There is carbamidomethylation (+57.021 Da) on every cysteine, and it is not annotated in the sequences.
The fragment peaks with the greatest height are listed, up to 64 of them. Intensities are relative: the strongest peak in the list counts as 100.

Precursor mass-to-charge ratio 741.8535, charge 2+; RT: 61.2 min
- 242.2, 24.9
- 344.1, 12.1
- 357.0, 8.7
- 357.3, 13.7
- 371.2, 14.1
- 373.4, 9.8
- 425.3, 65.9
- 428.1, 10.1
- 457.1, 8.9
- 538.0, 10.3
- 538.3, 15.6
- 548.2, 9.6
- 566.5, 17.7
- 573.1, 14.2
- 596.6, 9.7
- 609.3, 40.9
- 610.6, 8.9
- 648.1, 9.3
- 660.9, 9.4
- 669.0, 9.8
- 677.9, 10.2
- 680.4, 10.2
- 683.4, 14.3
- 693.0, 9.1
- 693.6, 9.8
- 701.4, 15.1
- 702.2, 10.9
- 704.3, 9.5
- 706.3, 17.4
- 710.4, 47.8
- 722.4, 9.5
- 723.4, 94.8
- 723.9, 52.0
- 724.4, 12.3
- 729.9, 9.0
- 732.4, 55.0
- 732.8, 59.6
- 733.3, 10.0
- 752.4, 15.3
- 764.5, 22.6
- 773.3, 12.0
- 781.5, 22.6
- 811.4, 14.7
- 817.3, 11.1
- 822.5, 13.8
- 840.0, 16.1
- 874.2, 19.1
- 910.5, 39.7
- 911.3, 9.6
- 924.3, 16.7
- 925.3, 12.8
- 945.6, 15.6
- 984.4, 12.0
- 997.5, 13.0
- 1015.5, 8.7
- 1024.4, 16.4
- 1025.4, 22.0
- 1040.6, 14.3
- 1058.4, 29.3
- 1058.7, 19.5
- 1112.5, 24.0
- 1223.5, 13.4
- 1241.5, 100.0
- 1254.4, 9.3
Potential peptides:
1. LQEDSEATALSYR	99%
Mods: none
Monoisotopic mass: 1481.6998 Da
Precursor mass error: -5.0 ppm
Cleavages seen: 9 of 12
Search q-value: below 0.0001
Precursor neutral mass: 1481.692 Da
Residues the ladder does not order: L1-Q2, S11-R13
Peak identities:
- 242.2, 24.9 [b2]
- 344.1, 12.1 [?]
- 357.0, 8.7 [?]
- 357.3, 13.7 [?]
- 371.2, 14.1 [b3]
- 373.4, 9.8 [?]
- 425.3, 65.9 [y3]
- 428.1, 10.1 [?]
- 457.1, 8.9 [?]
- 538.0, 10.3 [?]
- 538.3, 15.6 [y4]
- 548.2, 9.6 [?]
- 566.5, 17.7 [?]
- 573.1, 14.2 [b5]
- 596.6, 9.7 [?]
- 609.3, 40.9 [y5]
- 610.6, 8.9 [?]
- 648.1, 9.3 [?]
- 660.9, 9.4 [?]
- 669.0, 9.8 [?]
- 677.9, 10.2 [?]
- 680.4, 10.2 [?]
- 683.4, 14.3 [?]
- 693.0, 9.1 [?]
- 693.6, 9.8 [?]
- 701.4, 15.1 [?]
- 702.2, 10.9 [b6]
- 704.3, 9.5 [?]
- 706.3, 17.4 [?]
- 710.4, 47.8 [y6]
- 722.4, 9.5 [?]
- 723.4, 94.8 [?]
- 723.9, 52.0 [?]
- 724.4, 12.3 [?]
- 729.9, 9.0 [?]
- 732.4, 55.0 [?]
- 732.8, 59.6 [p-H2O++]
- 733.3, 10.0 [?]
- 752.4, 15.3 [?]
- 764.5, 22.6 [?]
- 773.3, 12.0 [b7]
- 781.5, 22.6 [y7]
- 811.4, 14.7 [?]
- 817.3, 11.1 [?]
- 822.5, 13.8 [?]
- 840.0, 16.1 [?]
- 874.2, 19.1 [?]
- 910.5, 39.7 [y8]
- 911.3, 9.6 [?]
- 924.3, 16.7 [?]
- 925.3, 12.8 [?]
- 945.6, 15.6 [b9]
- 984.4, 12.0 [?]
- 997.5, 13.0 [y9]
- 1015.5, 8.7 [?]
- 1024.4, 16.4 [?]
- 1025.4, 22.0 [?]
- 1040.6, 14.3 [b10-H2O]
- 1058.4, 29.3 [b10]
- 1058.7, 19.5 [?]
- 1112.5, 24.0 [y10]
- 1223.5, 13.4 [?]
- 1241.5, 100.0 [y11]
- 1254.4, 9.3 [?]

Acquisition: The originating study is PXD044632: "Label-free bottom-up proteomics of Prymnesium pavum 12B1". Sample source (organism): Prymnesium parvum. Sample conditions: strain: 12B1; material: lyophilized cell pellet; extract: tryptic peptides (urea/SDS lysate). enzyme=trypsin. Fragment spectra were generated by CID and measured on Orbitrap Fusion. MS2 resolution: low (0.5 m/z tolerance).